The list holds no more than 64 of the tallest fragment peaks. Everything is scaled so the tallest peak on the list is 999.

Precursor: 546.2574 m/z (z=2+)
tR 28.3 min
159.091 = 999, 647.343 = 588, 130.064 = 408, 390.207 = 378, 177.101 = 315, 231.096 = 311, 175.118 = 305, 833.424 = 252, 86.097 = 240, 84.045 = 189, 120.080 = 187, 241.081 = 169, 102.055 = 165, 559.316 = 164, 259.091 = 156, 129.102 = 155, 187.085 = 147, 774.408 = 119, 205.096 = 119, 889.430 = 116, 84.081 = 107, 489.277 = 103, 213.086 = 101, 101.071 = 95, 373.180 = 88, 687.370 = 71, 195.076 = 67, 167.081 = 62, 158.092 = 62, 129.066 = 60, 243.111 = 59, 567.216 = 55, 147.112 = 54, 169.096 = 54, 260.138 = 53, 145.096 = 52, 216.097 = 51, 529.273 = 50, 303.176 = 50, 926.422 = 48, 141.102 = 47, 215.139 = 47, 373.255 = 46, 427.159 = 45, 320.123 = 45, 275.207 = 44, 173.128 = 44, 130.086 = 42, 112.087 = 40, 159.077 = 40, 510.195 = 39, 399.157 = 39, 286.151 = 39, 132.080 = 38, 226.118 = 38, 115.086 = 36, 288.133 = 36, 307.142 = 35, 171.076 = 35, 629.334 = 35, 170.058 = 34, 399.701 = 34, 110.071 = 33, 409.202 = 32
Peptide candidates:
1. EEWTGVSQR (confidence 0.99)
PTMs: none; Elemental formula: C46H70N14O17; Monoisotopic mass: 1090.5043 Da; Error: -3.7 ppm; Intensity explained: 55%; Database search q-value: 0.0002; Protein match: Endonuclease III (nth, A0A0K2GC23); Organism: Nitrospira moscoviensis
Marked peaks:
imm E-H2O 84.05
imm Q 101.07
a1 102.06
imm R-NH3 112.09
y1-NH3 158.09
internal TG 159.08
imm W 159.09
y1 175.12
internal SQ 216.10
a2 231.10
b2-H2O 241.08
b2 259.09
internal WT-CO 260.14
y2-NH3 286.15
internal WT 288.13
y2 303.18
y3-NH3 373.18
y3 390.21
b3-H2O 427.16
y4 489.28
y5-NH3 529.27
y6-H2O 629.33
y6 647.34
y7 833.42

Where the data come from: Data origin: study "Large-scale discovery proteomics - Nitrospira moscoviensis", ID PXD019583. The biological source of the sample is Nitrospira moscoviensis. Sample conditions: run type: fraction series; strain: M-1; genome: NZ_CP011801.1; material: cells; medium: NOB mineral salts medium with nitrite; setting: membrane bioreactor, steady state; extract: soluble protein fraction, high pH reversed-phase fractionated; fraction: high pH fraction 2. The protease here was trypsin. The mass spectrometer used for acquisition was Q Exactive.